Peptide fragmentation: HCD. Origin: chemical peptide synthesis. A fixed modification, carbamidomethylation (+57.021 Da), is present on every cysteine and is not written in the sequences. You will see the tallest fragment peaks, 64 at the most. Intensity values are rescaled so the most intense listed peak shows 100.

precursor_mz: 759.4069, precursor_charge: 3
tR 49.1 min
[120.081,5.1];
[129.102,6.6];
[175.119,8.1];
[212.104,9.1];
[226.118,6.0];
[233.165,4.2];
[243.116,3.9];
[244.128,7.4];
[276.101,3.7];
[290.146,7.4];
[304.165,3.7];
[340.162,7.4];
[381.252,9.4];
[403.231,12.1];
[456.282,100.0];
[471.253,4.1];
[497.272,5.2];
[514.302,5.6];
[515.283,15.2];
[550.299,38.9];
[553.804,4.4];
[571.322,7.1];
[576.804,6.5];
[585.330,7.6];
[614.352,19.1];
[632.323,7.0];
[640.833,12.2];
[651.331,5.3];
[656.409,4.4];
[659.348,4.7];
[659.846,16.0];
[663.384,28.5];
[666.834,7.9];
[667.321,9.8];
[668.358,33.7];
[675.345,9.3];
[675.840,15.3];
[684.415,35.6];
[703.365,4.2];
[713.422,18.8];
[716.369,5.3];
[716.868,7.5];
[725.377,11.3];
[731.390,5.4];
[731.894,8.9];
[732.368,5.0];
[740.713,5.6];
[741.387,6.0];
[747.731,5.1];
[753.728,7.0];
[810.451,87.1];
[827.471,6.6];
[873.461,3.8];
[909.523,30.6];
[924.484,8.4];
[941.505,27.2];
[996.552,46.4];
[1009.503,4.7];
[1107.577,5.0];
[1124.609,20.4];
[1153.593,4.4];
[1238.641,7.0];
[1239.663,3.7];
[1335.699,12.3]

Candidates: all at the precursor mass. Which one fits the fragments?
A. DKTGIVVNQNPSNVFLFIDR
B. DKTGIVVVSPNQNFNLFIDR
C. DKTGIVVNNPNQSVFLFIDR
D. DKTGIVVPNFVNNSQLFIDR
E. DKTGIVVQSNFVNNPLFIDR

C: DKTGIVVNNPNQSVFLFIDR. b and y ions matched in the spectrum: 13 for A, 11 for B, 22 for C, 9 for D and 9 for E.

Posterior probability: 0.99
Marked peaks: y6 at 810.451, y8 at 996.552, y4 at 550.299, y11²⁺ at 668.358, y7 at 909.523, y5 at 663.384, b9 at 941.505, y9 at 1124.609, b6 at 614.352, b7 at 713.422, y11-NH3²⁺ at 659.846, b13-NH3²⁺ at 675.840, b5 at 515.283, y11 at 1335.699, b12²⁺ at 640.833, y3 at 403.231, y12²⁺ at 725.377, b13-H2O²⁺ at 675.345, internal NP at 212.104, b9-NH3 at 924.484, y1 at 175.119, y12-NH3²⁺ at 716.868, internal PNQ at 340.162, b2 at 244.128, y2 at 290.146, b12-NH3²⁺ at 632.323, y10 at 1238.641, precursor-NH3³⁺ at 753.728, b8 at 827.471, b11²⁺ at 576.804, b2-H2O at 226.118, y12-H2O²⁺ at 716.369, b5-H2O at 497.272, imm. F at 120.081, y9-NH3 at 1107.577, y11-H2O²⁺ at 659.348, y9-H2O²⁺ at 553.804, b9²⁺ at 471.253